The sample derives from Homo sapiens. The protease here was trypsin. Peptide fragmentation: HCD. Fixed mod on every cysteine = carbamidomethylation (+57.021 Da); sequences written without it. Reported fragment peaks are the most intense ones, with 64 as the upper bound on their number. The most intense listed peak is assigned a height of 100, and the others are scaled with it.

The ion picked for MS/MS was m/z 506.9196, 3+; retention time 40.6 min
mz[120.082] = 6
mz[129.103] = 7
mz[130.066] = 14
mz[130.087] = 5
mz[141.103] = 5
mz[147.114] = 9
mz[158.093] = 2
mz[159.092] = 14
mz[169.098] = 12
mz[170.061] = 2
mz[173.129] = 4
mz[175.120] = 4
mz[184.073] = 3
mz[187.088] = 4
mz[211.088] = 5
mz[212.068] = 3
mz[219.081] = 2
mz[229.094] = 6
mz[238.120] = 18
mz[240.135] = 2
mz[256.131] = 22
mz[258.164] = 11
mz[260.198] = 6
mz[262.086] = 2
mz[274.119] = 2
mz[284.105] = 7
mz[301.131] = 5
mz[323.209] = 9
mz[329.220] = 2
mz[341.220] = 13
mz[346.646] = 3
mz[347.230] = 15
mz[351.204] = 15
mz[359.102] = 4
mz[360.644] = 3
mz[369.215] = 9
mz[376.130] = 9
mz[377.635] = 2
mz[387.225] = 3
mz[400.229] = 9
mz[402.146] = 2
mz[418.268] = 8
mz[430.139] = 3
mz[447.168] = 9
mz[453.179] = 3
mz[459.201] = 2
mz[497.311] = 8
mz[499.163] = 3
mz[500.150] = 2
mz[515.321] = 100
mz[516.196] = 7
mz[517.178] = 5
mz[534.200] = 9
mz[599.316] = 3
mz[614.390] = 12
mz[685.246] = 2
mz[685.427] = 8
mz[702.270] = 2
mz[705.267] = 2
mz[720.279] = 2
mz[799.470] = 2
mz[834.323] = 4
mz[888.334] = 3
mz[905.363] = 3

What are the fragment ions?
y1 +K (147.114), y2 +I (260.198), y3 +S (347.230), y4 +A (418.268), y5 +P (515.321), y5 2+ (258.164), y6 +V (614.390), y7 +A (685.427), y8 +N (799.470), b2 +NN (229.094), b3 +M[+15.9949] (376.130), b4 +A (447.168), b5 +S (534.200), b6 +W (720.279), b7 +N (834.323), b8 +A (905.363), y1-H2O (129.103), y1-NH3 (130.087), y3-H2O (329.220), y5-H2O (497.311), b2-NH3 (212.068), b3-NH3 (359.102), b4-NH3 (430.139), b5-NH3 (517.178), b6-H2O (702.270), b8-NH3 (888.334), int PA-CO (141.103), int PA (169.098), int M[+15.9949]A (219.081), int PAS-H2O (238.120), int PAS (256.131), int NM[+15.9949] (262.086), int SW (274.119), int WN (301.131), int PASI (369.215), int ASWN (459.201), imm W (159.092)

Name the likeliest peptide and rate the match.
NNM[+15.9949]ASWNAVPASIK
Conf.: high, 99%
Other contenders: n/a

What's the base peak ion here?
It is y5 at m/z 515.321: the last 5 residues (PASIK), charge 1+.

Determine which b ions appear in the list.
b2, b3, b4, b5, b6, b7 and b8.